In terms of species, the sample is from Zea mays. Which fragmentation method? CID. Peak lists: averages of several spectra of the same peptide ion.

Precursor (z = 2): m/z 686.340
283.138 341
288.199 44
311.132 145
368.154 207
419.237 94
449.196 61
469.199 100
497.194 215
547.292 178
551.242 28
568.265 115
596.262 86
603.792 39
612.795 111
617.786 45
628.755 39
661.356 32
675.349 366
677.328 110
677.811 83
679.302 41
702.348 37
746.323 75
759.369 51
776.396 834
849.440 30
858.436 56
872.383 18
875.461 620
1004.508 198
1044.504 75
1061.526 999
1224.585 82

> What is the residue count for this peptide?
A total of 11 residues.

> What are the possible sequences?
FYGEVTQQMLR [99%]

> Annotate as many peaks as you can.
283.138 (a2) | 288.199 (y2) | 311.132 (b2) | 368.154 (b3) | 419.237 (y3) | 449.196 (int(YGEV)) | 469.199 (a4) | 497.194 (b4) | 547.292 (y4) | 568.265 (a5) | 596.262 (b5) | 603.792 (y10-H2O^2) | 612.795 (y10^2) | 675.349 (y5) | 677.328 (precursor-H2O^2) | 677.811 (precursor-NH3^2) | 679.302 (b6-H2O) | 759.369 (y6-NH3) | 776.396 (y6) | 858.436 (y7-NH3) | 875.461 (y7) | 1004.508 (y8) | 1044.504 (y9-NH3) | 1061.526 (y9) | 1224.585 (y10)

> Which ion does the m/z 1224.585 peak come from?
It is y10 at m/z 1224.585: the last 10 residues (YGEVTQQMLR), charge 1+.